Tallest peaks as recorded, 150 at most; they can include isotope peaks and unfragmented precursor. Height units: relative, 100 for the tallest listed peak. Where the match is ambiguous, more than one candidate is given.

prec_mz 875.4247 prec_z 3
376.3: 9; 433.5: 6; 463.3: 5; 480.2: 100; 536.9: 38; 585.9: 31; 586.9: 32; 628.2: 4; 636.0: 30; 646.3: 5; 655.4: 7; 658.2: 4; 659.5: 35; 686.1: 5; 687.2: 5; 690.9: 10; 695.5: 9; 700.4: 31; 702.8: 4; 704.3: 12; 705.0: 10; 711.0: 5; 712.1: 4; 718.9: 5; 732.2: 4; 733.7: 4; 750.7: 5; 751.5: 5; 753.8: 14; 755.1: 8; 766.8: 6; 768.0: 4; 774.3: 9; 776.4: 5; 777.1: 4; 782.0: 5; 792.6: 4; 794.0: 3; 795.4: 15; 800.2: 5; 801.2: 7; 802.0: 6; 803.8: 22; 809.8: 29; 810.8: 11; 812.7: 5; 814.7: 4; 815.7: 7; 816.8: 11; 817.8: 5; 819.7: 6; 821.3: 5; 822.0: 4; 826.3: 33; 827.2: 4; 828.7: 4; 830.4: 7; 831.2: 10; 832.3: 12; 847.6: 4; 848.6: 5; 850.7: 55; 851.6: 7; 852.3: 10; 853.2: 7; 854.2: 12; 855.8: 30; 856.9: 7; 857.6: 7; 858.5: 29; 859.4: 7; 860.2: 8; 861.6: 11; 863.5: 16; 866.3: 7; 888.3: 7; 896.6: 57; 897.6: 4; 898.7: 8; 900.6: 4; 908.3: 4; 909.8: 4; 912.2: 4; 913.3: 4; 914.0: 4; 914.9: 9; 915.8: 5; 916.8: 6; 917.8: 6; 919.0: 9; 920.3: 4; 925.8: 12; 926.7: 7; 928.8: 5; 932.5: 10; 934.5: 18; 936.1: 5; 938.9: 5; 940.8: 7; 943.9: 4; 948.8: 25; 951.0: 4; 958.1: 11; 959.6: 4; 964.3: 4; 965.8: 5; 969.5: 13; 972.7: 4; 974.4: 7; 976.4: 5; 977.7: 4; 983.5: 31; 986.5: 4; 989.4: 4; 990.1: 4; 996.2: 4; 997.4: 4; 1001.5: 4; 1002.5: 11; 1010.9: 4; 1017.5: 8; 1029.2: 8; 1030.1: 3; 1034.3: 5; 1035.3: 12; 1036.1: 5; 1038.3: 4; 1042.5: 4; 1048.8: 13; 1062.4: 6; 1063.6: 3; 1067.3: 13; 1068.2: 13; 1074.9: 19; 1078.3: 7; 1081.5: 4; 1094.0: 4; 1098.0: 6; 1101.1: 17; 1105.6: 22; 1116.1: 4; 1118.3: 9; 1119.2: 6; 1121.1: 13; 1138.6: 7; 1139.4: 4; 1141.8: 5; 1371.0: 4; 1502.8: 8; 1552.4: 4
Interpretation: (+229.16)-AVS(+79.97)MHEVNTEVTENDPVSK(+229.16)
Confidence in the match: 0.80
Close rivals: (+229.16)-AVSMHEVNT(+79.97)EVTENDPVSK(+229.16) (prob. 0.15)
From protein: Sodium/calcium exchanger 1 (SLC8A1, P32418)
Neutral mass: 2623.252 Da
Ion assignments under the best match: y1 at 376.3; y2 at 463.3; y4 at 659.5; y5 at 774.3; y7 at 1017.5; y13^2+ at 831.2; b10^2+ at 704.3; b11^2+ at 753.8; b14^2+ at 925.8; b15^2+ at 983.5; b10-H3PO4^2+ at 655.4; b10-H2O^2+ at 695.5; b12-H2O^2+ at 795.4; b13-H2O^2+ at 860.2; b15-H3PO4^2+ at 934.5

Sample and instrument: Taxon: Homo sapiens. Experimental condition: strain: HEK293T; material: cells; extract: phosphopeptide enrichment (Fe-NTA); fraction: 4. The peptides result from digestion with trypsin. MS instrument: Orbitrap Fusion Lumos | fragmentation: CID. Fragment masses are of low resolution, good to about 0.5 m/z.